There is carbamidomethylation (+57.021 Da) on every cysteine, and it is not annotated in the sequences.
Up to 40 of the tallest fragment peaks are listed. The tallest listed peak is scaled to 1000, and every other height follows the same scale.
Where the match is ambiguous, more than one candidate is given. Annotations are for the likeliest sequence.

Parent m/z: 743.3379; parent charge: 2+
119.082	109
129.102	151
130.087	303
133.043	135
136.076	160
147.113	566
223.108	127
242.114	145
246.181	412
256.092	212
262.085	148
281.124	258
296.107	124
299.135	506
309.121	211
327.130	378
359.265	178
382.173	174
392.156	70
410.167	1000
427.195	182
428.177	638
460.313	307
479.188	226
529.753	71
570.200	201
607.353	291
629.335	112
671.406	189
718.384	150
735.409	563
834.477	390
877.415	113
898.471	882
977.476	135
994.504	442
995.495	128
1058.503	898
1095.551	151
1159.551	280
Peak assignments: 147.113 (y1); 246.181 (y2); 359.265 (y3); 460.313 (y4); 607.353 (y5); 735.409 (y6); 898.471 (y7); 1058.503 (y8); 529.753 (y8++); 1159.551 (y9); 256.092 (b3); 327.130 (b4); 428.177 (b5); 129.102 (y1-H2O); 130.087 (y1-NH3); 671.406 (y6-CH4SO); 718.384 (y6-NH3); 834.477 (y7-CH4SO); 994.504 (y8-CH4SO); 1095.551 (y9-CH4SO); 309.121 (b4-H2O); 410.167 (b5-H2O); 570.200 (b6-H2O); 299.135 (a4); 262.085 (internal TC); 133.043 (C(cam) immonium); 136.076 (Y immonium)
Sequence: [-17.0265]-QGSATCYQM[+15.9949]TLVK (confident, 99%)
PTMs: cyclisation to pyroglutamate on the N-terminus and oxidation on M9 | Monoisotopic mass: 1484.6640 Da | Precursor mass error: -1.8 ppm | Bond coverage: 10 of 12 | Species: Sordaria macrospora | Precursor neutral mass: 1484.661 Da | Residues the ladder does not order: Q1-S3

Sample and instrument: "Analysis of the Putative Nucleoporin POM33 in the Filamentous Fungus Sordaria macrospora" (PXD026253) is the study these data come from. The sample is from Sordaria macrospora. Experimental condition: material: mycelium; medium: biomalt maize medium (BMM), liquid; time: 3 days growth; extract: anti-TagRFP-T pulldown, in-gel tryptic digest. The protein sample was treated with trypsin for digestion. Spectra from Q Exactive HF. Multiply charged fragments may be listed at their singly charged m/z, since the data were charge-deconvoluted.